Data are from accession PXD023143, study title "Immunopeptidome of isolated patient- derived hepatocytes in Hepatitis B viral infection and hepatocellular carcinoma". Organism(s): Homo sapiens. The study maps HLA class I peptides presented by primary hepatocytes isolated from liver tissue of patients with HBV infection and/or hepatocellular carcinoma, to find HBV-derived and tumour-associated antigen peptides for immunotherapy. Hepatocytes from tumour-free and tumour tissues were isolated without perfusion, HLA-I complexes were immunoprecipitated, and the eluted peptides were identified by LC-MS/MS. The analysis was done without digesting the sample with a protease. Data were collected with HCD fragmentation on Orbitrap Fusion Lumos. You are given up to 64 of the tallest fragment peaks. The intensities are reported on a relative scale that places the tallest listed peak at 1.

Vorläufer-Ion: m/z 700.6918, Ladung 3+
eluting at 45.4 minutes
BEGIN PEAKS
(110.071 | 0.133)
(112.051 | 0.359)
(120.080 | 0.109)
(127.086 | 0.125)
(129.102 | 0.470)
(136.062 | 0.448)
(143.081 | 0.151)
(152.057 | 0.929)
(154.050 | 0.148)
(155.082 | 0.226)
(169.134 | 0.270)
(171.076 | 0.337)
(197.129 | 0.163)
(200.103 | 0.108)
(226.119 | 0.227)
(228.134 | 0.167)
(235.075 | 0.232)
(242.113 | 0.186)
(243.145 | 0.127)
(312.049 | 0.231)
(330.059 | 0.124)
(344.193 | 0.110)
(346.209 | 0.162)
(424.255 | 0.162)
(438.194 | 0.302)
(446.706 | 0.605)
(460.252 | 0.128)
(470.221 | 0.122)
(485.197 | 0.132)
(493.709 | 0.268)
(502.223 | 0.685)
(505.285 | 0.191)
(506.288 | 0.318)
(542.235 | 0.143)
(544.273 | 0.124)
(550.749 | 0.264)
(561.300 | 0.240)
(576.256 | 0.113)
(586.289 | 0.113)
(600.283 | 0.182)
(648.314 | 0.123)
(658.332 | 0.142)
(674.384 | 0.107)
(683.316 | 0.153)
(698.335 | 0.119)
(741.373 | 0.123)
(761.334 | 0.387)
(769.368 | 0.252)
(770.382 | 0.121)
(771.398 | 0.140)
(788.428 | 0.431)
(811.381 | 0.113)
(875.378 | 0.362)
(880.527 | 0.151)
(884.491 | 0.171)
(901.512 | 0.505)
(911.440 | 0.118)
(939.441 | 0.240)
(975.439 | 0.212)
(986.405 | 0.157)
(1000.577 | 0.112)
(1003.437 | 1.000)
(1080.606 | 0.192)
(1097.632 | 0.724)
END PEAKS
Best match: SM(ox)ANRGQNQPVLNITNKQA (confidence 99%)
PTMs: oxidation on M2
Chemical formula: C85H146N30O30S
Precursor mass error: -0.3 ppm
Intensity explained: 62%
Cleavages seen: 12 of 18
Protein: Carbamoyl-phosphate synthase [ammonia], mitochondrial (CPS1, P31327)
Protein positions: 312-330
Precursor neutral mass: 2099.054 Da
Fragment ions: 169.134 (int. PV-CO); 171.076 (b2-CH4SO); 197.129 (int. PV); 200.103 (y2-H2O); 226.119 (int. QP); 228.134 (int. LN); 235.075 (b2); 242.113 (b3-CH4SO); 243.145 (int. NK); 344.193 (int. TNK); 346.209 (y3); 424.255 (int. PVLN); 438.194 (b8^2); 460.252 (y4); 493.709 (b9-NH3^2); 502.223 (b9^2); 542.235 (b10-NH3^2); 544.273 (y5-NH3); 550.749 (b10^2); 561.300 (y5); 576.256 (b5); 600.283 (b11^2); 648.314 (b12-NH3^2); 674.384 (y6); 761.334 (b7); 770.382 (b14^2); 771.398 (y7-NH3); 788.428 (y7); 811.381 (b8-CH4SO); 875.378 (b8); 884.491 (y8-NH3); 901.512 (y8); 939.441 (b9-CH4SO); 975.439 (a9); 986.405 (b9-NH3); 1000.577 (y9); 1003.437 (b9); 1080.606 (y10-NH3); 1097.632 (y10)